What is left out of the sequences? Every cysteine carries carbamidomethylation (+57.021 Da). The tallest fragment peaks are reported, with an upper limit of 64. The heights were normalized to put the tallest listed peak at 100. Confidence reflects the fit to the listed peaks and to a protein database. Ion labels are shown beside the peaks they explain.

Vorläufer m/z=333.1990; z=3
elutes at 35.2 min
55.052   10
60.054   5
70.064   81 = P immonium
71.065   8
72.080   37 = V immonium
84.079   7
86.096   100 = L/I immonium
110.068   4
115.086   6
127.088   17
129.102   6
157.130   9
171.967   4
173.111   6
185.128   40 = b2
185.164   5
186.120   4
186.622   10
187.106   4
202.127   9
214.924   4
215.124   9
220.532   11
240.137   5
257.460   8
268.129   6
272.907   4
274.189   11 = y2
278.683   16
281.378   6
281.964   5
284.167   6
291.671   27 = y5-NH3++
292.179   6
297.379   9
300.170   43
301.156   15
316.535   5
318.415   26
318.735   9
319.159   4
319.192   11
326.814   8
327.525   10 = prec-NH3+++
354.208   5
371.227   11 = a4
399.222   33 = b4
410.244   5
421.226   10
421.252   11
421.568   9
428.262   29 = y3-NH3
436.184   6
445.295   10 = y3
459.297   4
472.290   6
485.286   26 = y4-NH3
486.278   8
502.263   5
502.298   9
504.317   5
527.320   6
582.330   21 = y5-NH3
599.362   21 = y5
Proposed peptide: LADVPGK(+43.01)VR, probability 0.85
Elemental formula: C43H76N14O13
Monoisotopic mass: 996.5716 Da
Explained intensity: 52%
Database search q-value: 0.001
Stretches of unproven order: L1-A2, D3-V4, P5-G6, V8-R9

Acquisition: The material is from Haloferax mediterranei ATCC 33500. Protease: trypsin. Fragment ions were generated by CID.